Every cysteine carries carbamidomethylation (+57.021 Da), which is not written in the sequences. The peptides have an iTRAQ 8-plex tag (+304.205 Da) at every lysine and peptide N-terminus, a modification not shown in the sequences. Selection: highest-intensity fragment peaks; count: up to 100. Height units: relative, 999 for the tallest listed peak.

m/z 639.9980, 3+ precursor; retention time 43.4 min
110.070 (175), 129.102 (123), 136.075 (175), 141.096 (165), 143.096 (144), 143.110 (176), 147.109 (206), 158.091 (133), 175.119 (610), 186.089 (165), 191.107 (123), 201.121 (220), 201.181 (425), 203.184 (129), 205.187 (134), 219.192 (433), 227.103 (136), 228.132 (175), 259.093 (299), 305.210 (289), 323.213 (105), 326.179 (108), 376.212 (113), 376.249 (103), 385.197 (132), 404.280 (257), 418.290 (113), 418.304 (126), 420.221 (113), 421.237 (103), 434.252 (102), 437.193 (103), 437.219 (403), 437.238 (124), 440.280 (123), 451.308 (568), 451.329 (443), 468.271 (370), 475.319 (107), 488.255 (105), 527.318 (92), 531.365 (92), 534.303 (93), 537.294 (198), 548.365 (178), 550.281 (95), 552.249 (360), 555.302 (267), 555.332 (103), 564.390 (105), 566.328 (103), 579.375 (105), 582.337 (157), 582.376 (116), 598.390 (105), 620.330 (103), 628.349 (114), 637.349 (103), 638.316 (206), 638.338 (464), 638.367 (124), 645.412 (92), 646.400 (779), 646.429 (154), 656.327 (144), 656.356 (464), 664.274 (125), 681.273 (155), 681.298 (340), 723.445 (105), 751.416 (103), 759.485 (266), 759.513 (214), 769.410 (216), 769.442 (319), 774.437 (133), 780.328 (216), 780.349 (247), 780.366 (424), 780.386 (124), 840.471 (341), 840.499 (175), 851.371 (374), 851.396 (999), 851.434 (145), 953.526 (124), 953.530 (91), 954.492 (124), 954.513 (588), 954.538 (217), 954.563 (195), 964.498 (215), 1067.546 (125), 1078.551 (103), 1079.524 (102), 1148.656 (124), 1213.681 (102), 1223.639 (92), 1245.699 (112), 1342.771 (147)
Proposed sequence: YSTIANIAVEDFDR
Confidence: confident, 99%
Also possible: -
Mods: only the fixed ones; Theoretical neutral mass: 1916.9787 Da; Error: -3.4 ppm; Explained intensity: 33%; Cleavages seen: 12 of 13; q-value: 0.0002; Stretches of unproven order: F12-D13
Explained peaks: 136.075: Y immonium, 158.091: y1-NH3, 175.119: y1, 305.210: whole tag, 437.219: y3, 440.280: a1, 468.271: b1, 527.318: a2, 537.294: b2-H2O, 552.249: y4, 555.302: b2, 628.349: a3, 638.338: b3-H2O, 656.356: b3, 681.273: y5, 751.416: b4-H2O, 769.442: b4, 780.349: y6, 840.471: b5, 851.396: y7, 954.513: b6

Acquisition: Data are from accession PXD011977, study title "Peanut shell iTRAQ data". Organism: Arachis hypogaea. Conditions of this sample: run type: fraction series; material: shell; extract: high-pH reversed-phase peptide fraction; itraq channels: mixed treatment conditions. Digestion protease: trypsin. Acquisition instrument: TripleTOF 5600.